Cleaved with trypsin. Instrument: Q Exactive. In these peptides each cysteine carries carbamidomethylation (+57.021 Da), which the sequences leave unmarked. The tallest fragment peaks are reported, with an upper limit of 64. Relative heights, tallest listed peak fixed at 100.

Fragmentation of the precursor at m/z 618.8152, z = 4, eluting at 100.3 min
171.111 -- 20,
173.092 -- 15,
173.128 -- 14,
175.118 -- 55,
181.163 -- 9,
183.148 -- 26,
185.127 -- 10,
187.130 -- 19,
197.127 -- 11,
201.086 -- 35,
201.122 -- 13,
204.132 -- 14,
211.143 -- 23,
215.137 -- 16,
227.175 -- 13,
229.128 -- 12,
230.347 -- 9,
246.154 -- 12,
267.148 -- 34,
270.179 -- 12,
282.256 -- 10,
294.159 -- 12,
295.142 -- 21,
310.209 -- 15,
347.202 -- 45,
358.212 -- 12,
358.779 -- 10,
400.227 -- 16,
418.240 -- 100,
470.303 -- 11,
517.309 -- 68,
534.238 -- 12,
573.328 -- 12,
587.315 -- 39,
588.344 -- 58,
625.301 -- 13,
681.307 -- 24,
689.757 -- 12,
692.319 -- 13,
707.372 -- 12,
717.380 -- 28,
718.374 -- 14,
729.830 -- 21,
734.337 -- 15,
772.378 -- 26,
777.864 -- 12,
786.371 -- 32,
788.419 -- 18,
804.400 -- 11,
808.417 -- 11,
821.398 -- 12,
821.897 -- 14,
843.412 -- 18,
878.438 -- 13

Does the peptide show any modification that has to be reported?
No reportable modification.

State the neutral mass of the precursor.
2471.232 Da, found by subtracting 1.00728 from the m/z and multiplying the difference by 4.

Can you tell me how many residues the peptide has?
It has 22 residues.

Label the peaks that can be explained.
418.240	y4
517.309	y5
588.344	y6
175.118	y1
347.202	y3
201.086	internal AE
267.148	a2
786.371	b13++
717.380	y7
183.148	internal PL-CO
681.307	b11++
211.143	internal PL
729.830	b12++
295.142	b2
171.111	internal AV
788.419	y8
400.227	y4-H2O
173.092	internal AT
878.438	b15++
227.175	internal LL
229.128	y2-NH3
246.154	y2
185.127	internal LA

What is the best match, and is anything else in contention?
FFGDWLHTHYGPLLAEAVATAR
Posterior probability: 99%

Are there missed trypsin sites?
Zero missed sites.

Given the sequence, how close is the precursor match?
The mass error is -2.8 ppm, as the calculated m/z is 618.8169.

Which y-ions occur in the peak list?
y1, y2, y3, y4, y5, y6, y7 and y8.